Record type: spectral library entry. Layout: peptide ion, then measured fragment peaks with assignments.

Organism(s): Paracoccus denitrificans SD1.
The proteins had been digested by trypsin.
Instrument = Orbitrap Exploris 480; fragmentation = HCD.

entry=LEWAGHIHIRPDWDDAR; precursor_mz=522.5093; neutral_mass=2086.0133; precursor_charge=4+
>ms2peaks
147.113  12
157.133  26
159.091  36 imm. W
170.060  7
173.092  7
175.119  20 y1
185.128  15
197.128  7
201.087  8
215.139  55 a2
226.082  9
230.129  7
243.134  26 b2
244.093  21
246.156  100 y2
266.124  8 int AGH
288.135  7
288.202  27
300.063  8
301.058  7
311.170  9
317.218  13
339.165  12
357.176  12
361.182  10 y3
403.229  7
446.260  10
510.922  11 y12(3+)
529.932  16 y13(3+)
544.245  7
545.328  8
546.331  10
553.609  25 y14(3+)
572.281  17 y9(2+)
589.309  37
609.959  30
615.277  7
615.636  30 y15(3+)
616.293  10
616.367  15
617.370  22
618.357  14
640.809  48 y10(2+)
652.651  20
658.653  7 y16(3+)
662.282  16 y5
688.377  29
697.353  33 y11(2+)
746.412  18
765.884  6 y12(2+)
788.440  13
791.866  12
794.390  33 y13(2+)
800.377  11
816.445  12
817.452  21
829.909  41 y14(2+)
855.896  9
859.482  22
874.372  7 y7
930.520  7
949.487  7
1035.458  10
1148.555  8
Posterior probability: 99%

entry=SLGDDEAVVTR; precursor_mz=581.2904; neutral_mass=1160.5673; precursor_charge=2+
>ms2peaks
84.081  2
86.097  14 imm. L/I
87.056  3
97.366  2
106.822  1
106.830  4
120.081  8
128.107  1
129.102  3
173.128  100 a2
175.119  5 y1
201.123  25 b2
245.077  2 int DE
249.123  4
258.145  3 b3
276.167  5 y2
277.119  2
373.169  2 b4
375.234  9 y3
474.303  7 y4
542.768  2
545.340  12 y5
674.383  9 y6
789.408  14 y7
797.399  2
883.425  2
884.432  6
904.436  8 y8
943.442  2 y9-18
961.458  65 y9
Posterior probability: 99%

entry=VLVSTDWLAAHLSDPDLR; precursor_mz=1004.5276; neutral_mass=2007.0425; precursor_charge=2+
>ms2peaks
147.113  5
159.092  3 imm. W
175.119  13 y1
185.165  16 a2
213.160  37 b2
218.150  13
288.203  99 y2
312.228  8 b3
317.218  8
384.297  6
403.181  4 int VSTD
412.292  14
416.286  2
500.283  100 y4
531.319  3
597.320  4 b11(2+)
603.278  4
615.328  10
624.370  9
625.357  4
697.364  8
702.343  23 y6
773.394  4
796.918  6
798.912  10
801.414  6 b7
805.402  4 y14(2+)
815.427  23 y7
848.918  9 y15(2+)
886.466  4
894.448  4
898.454  10 y16(2+)
914.493  4 b8
952.485  33 y8
954.995  4 y17(2+)
985.535  6 b9
986.527  4
988.526  5
995.522  5 parent-18(2+)
996.029  10 parent-18(2+) iso1
1023.521  30 y9
1056.575  5 b10
1094.559  44 y10
1181.531  3
1193.626  10 b11
1207.645  19 y11
1249.683  5
1296.617  4
1306.715  6 b12
1384.733  10
1393.732  15
1491.757  2
1508.763  36 b14
1592.810  5
1596.820  20
1609.792  6 y14
1691.879  4
1696.839  14 y15
1720.860  11 b16
1721.846  12
1790.984  3
1791.949  4
1795.907  4 y16
1796.905  5 y16 iso1
Posterior probability: 99%